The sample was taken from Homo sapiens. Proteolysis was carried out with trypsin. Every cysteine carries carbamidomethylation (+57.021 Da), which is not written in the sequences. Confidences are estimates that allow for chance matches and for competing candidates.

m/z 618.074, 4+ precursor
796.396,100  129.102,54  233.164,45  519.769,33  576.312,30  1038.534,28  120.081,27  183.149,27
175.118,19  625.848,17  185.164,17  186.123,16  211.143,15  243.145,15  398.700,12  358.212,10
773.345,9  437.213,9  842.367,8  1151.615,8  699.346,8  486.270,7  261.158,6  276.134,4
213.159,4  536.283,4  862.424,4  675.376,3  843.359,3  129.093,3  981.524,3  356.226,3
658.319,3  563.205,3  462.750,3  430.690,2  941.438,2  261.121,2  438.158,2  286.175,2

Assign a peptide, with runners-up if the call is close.
FIPIFQGDDSVVIGGKPYVFDR
Probability: 99%

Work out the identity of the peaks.
120.081 imm(F); 175.118 y1; 183.149 internal IP-CO; 185.164 internal VI-CO; 186.123 internal GK; 211.143 internal IP; 213.159 internal VI; 233.164 a2; 243.145 b2-H2O; 261.121 internal PY; 261.158 b2; 276.134 internal FQ; 286.175 internal SVV; 356.226 internal IGGK; 358.212 b3; 398.700 y6^2; 437.213 y3; 462.750 y7^2; 486.270 internal PIFQ; 519.769 y9^2; 536.283 y4; 576.312 y10^2; 625.848 y11^2; 658.319 internal PIFQGD; 675.376 y12^2; 699.346 y5; 796.396 y6; 862.424 y16^2; 981.524 y8; 1038.534 y9; 1151.615 y10

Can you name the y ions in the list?
y1, y3, y4, y5, y6, y7, y8, y9, y10, y11, y12 and y16.

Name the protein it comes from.
Kinesin heavy chain isoform 5A (KIF5A, Q12840), residues 30 to 51.